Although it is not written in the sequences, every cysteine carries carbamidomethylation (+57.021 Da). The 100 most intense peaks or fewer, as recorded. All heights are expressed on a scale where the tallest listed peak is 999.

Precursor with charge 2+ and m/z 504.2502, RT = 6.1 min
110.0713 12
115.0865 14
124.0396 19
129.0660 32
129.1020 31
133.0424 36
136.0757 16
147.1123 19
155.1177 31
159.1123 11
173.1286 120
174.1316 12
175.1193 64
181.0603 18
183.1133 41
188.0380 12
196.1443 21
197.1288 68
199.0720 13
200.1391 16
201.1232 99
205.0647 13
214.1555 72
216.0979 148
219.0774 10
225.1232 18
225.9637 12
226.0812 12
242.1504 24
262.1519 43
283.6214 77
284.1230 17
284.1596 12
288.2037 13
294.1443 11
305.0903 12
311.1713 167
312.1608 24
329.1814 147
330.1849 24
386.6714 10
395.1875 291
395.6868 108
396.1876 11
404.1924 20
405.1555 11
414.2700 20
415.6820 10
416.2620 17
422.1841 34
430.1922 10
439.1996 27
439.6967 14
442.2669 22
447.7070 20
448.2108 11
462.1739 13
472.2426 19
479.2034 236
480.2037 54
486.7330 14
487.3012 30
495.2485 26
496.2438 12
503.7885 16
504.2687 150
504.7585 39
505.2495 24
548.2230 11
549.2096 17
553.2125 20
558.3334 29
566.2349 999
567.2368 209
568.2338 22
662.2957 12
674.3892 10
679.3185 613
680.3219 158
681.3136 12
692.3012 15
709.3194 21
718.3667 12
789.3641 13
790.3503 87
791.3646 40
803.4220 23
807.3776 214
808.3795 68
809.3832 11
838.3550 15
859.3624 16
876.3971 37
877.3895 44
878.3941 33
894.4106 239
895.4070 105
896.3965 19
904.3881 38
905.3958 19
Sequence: LSQISGCSR (0.99)
PTMs: only the fixed ones
Molecular formula: C39H70N14O15S
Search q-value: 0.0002
Neutral mass: 1006.486 Da
Order not fixed by the main ion series: none
Peaks accounted for:
y5	566.23
y6	679.32
y7-H2O(2+)	395.19
y8	894.41
y4	479.20
y7	807.38
y5 13C	567.24
b3-H2O	311.17
y6 13C	680.32
internal SQ	216.10
b3	329.18
a2	173.13
y7-H2O(2+) 13C	395.69
y8 13C	895.41
b2	201.12
y7-NH3	790.35
y5(2+)	283.62
internal QI-CO	214.16
y7 13C	808.38
y1	175.12
y4 13C	480.20
y8-NH3	877.39
y2	262.15
b2-H2O	183.11
y8-H2O	876.40
Imm-C(cam)	133.04
y3	422.18
y8-NH3 13C	878.39
y8-NH3(2+)	439.20
precursor-H2O(2+)	495.25
internal QI	242.15
b3 13C	330.18
b4	442.27
a4	414.27
y7(2+)	404.19
y8(2+)	447.71
y5(2+) 13C	284.12
y5-NH3	549.21
y4-NH3	462.17
y7-H2O	789.36
internal SGC	305.09
a2 13C	174.13
y6-NH3	662.30
y7 13C2	809.38
y7-H2O(2+) 13C2	396.19
y5-H2O	548.22
y3-NH3	405.16
y8(2+) 13C	448.21
Likely also present: AATCGHDHDASATCAAQLR [z=4] - y2 288.20, y3 416.26, y4 487.30, y5 558.33, y6 718.37

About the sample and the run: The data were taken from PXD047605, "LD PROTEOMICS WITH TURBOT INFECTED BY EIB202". The biological source of the sample is Scophthalmus maximus. Conditions of this sample: material: liver lipid droplets; time: 48 hours post-injection; treatment: PBS injection (control). Enzyme: trypsin. Run on Q Exactive HF, fragmented with HCD.